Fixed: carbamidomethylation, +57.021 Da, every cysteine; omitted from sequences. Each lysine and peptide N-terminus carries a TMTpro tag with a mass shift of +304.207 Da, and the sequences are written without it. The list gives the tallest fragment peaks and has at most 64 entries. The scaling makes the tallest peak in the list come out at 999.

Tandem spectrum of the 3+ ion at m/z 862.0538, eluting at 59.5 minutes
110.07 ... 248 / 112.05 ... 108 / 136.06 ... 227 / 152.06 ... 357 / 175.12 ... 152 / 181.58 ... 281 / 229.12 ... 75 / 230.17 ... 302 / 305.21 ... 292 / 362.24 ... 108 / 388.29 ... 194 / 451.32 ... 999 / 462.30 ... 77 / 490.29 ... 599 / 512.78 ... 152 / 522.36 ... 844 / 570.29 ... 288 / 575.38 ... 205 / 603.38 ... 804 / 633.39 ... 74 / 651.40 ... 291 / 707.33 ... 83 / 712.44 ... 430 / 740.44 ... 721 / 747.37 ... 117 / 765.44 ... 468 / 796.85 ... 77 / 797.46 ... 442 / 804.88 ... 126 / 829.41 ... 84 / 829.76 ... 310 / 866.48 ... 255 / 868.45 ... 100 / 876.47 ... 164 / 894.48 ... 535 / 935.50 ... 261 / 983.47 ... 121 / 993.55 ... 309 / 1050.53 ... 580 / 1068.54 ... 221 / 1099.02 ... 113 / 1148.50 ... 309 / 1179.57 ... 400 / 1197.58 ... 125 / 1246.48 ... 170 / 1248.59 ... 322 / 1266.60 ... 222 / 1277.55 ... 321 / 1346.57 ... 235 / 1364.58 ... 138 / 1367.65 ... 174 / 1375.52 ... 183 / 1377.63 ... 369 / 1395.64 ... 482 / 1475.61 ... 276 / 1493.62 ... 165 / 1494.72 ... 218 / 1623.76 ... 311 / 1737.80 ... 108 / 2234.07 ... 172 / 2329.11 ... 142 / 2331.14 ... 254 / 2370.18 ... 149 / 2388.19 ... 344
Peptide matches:
1. GQLHGS(ph)SDES(ph)EVENEAK [0.40]
2. GQLHGS(ph)S(ph)DESEVENEAK [0.35]
3. GQLHGSS(ph)DES(ph)EVENEAK [0.25]
Same sequence; the site is what is uncertain.
From protein: U3 small nucleolar RNA-associated protein 18 homolog (Utp18, Q5SSI6); Residues: 109-125; Taxon: Mus musculus
Assignments (first sequence):
- 110.07: imm. H
- 229.12: int EV
- 305.21: tag ion
- 362.24: b1
- 451.32: y1
- 462.30: a2
- 490.29: b2
- 522.36: y2
- 575.38: a3
- 603.38: b3
- 633.39: y3-H2O
- 651.40: y3
- 712.44: a4
- 740.44: b4
- 765.44: y4
- 796.85: b12-H3PO4 2+
- 797.46: b5
- 866.48: b6-H3PO4
- 876.47: y5-H2O
- 894.48: y5
- 993.55: y6
- 1068.54: b8-H3PO4
- 1148.50: b8-H2O
- 1197.58: b9-H3PO4
- 1277.55: b9-H2O
- 1364.58: b10-H3PO4
- 1493.62: b11-H3PO4

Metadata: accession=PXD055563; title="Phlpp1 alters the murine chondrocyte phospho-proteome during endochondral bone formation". The sample originates from Mus musculus. Conditions of this sample: material: chondrocytes; extract: phosphopeptide enriched (Fe-NTA); fraction: 07. Peptides were generated by digestion with trypsin. These spectra were measured on Orbitrap Fusion Lumos.